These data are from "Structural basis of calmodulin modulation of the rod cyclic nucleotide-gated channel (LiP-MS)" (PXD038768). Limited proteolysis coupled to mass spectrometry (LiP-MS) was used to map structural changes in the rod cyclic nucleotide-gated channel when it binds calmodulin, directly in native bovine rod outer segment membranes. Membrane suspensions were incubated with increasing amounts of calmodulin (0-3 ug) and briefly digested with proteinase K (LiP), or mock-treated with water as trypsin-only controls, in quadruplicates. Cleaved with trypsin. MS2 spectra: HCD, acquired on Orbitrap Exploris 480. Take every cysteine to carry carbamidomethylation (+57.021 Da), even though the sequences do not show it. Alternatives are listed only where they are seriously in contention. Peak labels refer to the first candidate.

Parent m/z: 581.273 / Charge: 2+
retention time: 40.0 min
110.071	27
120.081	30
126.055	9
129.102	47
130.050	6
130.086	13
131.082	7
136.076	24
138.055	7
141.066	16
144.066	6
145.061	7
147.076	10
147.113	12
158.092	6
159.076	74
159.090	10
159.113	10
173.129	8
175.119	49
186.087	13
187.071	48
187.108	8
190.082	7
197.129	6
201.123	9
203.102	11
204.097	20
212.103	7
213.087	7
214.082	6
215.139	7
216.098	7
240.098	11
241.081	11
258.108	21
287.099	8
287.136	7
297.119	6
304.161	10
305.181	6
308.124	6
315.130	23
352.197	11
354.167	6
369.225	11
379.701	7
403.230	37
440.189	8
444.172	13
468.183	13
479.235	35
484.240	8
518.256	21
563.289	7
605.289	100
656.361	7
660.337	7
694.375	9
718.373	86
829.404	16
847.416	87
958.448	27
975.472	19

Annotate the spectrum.
158.092 -> y1-NH3; 159.076 -> a2; 173.129 -> int LS-CO; 175.119 -> y1; 187.071 -> b2; 201.123 -> int LS; 240.098 -> int QE-H2O; 258.108 -> int QE; 287.136 -> a3; 297.119 -> b3-H2O; 304.161 -> y2; 315.130 -> b3; 403.230 -> y3; 444.172 -> b4; 479.235 -> y8-H2O^2; 518.256 -> y4; 605.289 -> y5; 718.373 -> y6; 829.404 -> y7-H2O; 847.416 -> y7; 958.448 -> y8-NH3; 975.472 -> y8

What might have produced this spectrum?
{"DAQELSDVER": "99%"}